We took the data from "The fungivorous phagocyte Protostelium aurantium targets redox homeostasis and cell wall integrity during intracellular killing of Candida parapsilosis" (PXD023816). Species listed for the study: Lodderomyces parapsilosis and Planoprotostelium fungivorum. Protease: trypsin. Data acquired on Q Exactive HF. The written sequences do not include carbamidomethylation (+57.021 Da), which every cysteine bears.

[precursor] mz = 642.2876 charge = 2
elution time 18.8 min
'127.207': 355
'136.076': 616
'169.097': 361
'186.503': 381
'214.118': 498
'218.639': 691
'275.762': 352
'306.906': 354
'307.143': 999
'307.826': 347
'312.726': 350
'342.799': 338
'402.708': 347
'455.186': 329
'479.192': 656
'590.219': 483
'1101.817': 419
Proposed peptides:
#1 VNTNTFQGDCK (confidence 90%)
PTMs: only the fixed ones
Theoretical neutral mass: 1282.5612 Da
Precursor mass error: -0.4 ppm
Explained intensity: 33%
Bond coverage: 3 of 10
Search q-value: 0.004
Annotated peaks: b2+ at 214.12, y2+ at 307.14, y4+ at 479.19, y5-NH3+ at 590.22